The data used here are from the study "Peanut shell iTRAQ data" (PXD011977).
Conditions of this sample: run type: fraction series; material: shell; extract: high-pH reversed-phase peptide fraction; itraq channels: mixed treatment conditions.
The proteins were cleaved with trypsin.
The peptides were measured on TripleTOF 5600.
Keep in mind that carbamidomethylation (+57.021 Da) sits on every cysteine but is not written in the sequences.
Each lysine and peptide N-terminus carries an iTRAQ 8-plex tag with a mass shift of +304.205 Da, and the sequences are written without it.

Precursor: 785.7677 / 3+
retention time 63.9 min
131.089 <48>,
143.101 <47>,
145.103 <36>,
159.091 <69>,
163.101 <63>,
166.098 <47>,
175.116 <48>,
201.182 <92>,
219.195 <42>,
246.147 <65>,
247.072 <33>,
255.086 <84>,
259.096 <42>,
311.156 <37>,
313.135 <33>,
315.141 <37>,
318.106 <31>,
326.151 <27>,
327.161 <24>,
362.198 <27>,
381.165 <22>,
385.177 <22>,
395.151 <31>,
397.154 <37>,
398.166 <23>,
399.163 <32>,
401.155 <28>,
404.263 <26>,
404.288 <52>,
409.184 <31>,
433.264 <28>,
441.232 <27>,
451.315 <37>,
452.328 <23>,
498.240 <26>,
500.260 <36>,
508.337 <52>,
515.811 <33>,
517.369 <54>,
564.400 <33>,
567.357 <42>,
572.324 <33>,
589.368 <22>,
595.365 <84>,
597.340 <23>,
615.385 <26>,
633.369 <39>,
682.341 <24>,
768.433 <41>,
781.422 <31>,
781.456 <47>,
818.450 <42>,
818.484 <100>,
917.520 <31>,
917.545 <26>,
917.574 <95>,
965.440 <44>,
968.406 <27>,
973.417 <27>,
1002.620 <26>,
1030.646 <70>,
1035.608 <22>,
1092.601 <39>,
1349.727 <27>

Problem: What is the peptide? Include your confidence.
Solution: VLWDVLMDAVQWSGK (confidence 0.99)

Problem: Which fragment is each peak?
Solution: y1 at 451.315; y2 at 508.337; y3 at 595.365; y4 at 781.456; b1 at 404.288; b2 at 517.369; b4 at 818.484; b5 at 917.545; b6 at 1030.646; imm. W at 159.091

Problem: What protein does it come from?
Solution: 5-amino-6-(5-phosphoribosylamino)uracil reductase (Ahy_A04g018028, A0A445DCR2), residues 315 to 329 (not unique: other genes encoding it, 2).

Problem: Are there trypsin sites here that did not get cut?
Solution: Missed cleavages: none.

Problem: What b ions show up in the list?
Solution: b1, b2, b4, b5 and b6.

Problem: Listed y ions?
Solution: y1, y2, y3 and y4.